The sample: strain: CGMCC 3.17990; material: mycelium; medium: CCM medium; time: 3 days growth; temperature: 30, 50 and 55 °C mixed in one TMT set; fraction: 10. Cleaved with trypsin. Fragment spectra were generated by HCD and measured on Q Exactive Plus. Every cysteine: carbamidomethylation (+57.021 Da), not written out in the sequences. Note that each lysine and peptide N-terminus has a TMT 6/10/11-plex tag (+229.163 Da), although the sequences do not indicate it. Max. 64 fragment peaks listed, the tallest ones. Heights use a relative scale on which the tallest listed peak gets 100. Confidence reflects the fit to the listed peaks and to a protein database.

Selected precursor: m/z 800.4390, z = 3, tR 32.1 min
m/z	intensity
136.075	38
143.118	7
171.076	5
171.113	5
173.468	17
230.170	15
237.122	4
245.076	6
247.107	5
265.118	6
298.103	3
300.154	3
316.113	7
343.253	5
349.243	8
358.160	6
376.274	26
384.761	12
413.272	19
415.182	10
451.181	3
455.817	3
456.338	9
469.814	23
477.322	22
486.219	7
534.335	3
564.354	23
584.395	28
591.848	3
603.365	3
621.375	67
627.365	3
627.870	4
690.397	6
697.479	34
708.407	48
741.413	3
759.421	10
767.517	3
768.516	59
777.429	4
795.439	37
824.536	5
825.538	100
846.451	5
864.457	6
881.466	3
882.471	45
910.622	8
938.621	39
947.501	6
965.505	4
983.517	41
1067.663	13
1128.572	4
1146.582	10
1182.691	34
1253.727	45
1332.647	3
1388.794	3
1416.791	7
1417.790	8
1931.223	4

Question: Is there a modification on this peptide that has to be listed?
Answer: No, none.

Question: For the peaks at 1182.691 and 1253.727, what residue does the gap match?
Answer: The residue matching the gap of 71.036 is alanine (A), residue mass 71.037.

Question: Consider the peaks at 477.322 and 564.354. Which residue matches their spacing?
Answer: Between the peaks lies a gap of 87.032, matching serine (S), for which the residue mass is 87.032.

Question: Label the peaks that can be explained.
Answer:
y(1)+ 376.27
y(2)+ 477.32
y(3)+ 564.35
y(4)+ 621.38
y(5)+ 708.41
y(6)+ 795.44
y(7)+ 882.47
y(8)+ 983.52
y(9)+ 1146.58
y(11)+ 1332.65
b(1)+ 343.25
b(2)+ 456.34
b(3)+ 584.40
b(4)+ 697.48
b(5)+ 768.52
b(6)+ 825.54
b(7)+ 938.62
b(8)+ 1067.66
b(9)+ 1182.69
b(10)+ 1253.73
b(11)+ 1416.79
y(4)-H2O+ 603.37
y(5)-H2O+ 690.40
y(6)-H2O+ 777.43
y(7)-H2O+ 864.46
y(8)-H2O+ 965.51
y(9)-H2O+ 1128.57
a(7)+ 910.62
a(11)+ 1388.79
int. GI-CO 143.12
int. GI 171.11
int. YT-CO 237.12
int. ED 245.08
int. YT-H2O 247.11
int. YT 265.12
int. EDA-H2O 298.10
int. GIE 300.15
int. EDA 316.11
int. IED 358.16
int. GIED 415.18
int. DAYT 451.18
Y immonium 136.08
cleaved tag 230.17
b(11)+ isotope 1417.79

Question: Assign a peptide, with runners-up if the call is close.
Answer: LLQLAGIEDAYTSSSGSTK
P(correct): 99%
Alternatives: none found

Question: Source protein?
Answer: Small ribosomal subunit protein uS5 (CTHT_0047910, G0SAV4, Chaetomium thermophilum), residues 195 to 213.

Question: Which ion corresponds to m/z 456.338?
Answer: Ion: b(2)+. m/z: 456.338. Corresponds to the first 2 residues (LL), charge 1+.

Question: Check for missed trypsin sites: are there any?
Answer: None were missed.

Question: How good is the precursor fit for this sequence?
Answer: That is an error of -1.9 ppm, since the calculated m/z is 800.4405.